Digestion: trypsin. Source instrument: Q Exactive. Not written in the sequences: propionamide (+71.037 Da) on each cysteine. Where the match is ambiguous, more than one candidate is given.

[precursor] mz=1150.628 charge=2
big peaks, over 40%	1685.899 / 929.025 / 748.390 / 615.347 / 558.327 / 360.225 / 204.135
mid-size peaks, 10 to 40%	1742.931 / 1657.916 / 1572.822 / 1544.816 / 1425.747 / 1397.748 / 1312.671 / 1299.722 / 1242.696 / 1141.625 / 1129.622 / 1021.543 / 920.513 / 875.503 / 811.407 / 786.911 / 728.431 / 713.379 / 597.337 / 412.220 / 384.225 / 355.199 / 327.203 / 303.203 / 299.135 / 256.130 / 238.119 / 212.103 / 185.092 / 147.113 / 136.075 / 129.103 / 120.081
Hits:
  AGLSDPNRPIGSFLFLGPTGVGK (secure)
Elemental formula: C105H166N28O30 | Matched intensity: 82% | Bond coverage: 12 of 22 | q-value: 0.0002 | Order taken from the database: A1-D5, P6-R8, P9-I10, G11-F13, P18-T19
Marked peaks:
120.081  F immonium
129.103  y1-H2O+
147.113  y1+
204.135  y2+
212.103  internal PN
238.119  internal GPT-H2O
256.130  internal GPT
303.203  y3+
355.199  internal PIGS
360.225  y4+
412.220  internal PTGVG
558.327  y6+
597.337  y7-H2O+
615.347  y7+
713.379  b14++
728.431  y8+
786.911  b15++
811.407  b8+
875.503  y9+
920.513  y18-NH3++
929.025  y18++
1021.543  b10+
1141.625  parent-H2O++
1312.671  b13+
1397.748  a14+
1425.747  b14+
1544.816  a15+
1572.822  b15+
1657.916  a16+
1685.899  b16+
1742.931  b17+